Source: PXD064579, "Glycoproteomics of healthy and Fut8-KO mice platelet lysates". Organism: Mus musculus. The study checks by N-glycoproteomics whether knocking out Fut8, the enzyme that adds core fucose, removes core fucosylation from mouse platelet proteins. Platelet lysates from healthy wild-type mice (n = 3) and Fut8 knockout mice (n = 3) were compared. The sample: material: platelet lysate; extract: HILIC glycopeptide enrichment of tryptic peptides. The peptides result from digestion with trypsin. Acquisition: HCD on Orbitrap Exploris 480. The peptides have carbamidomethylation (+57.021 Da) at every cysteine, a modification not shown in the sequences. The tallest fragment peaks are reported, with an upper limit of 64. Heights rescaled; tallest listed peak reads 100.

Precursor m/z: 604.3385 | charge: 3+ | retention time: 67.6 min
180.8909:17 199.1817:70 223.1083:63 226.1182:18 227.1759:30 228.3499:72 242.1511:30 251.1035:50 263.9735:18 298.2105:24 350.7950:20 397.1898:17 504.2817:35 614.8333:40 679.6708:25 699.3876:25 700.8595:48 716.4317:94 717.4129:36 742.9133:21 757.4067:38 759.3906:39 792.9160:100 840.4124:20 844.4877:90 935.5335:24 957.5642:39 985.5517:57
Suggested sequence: LLALGDSGVGKTTFLYR
How sure: 0.90
Monoisotopic mass: 1809.9989 Da | Precursor mass error: -2.9 ppm | Protein match: Ras-related protein Rab-27B (Rab27b, Q99P58) | Protein positions: 12-28 | Neutral mass: 1809.994 Da | Residues whose order the peaks leave open: G5-D6, S7-V9, G10-T12, T13-R17
Fragment annotation:
199.18  a2
227.18  b2
242.15  int. ALG
298.21  b3
614.83  y11++
699.39  y5
700.86  y13++
757.41  y14++
792.92  y15++
985.55  y8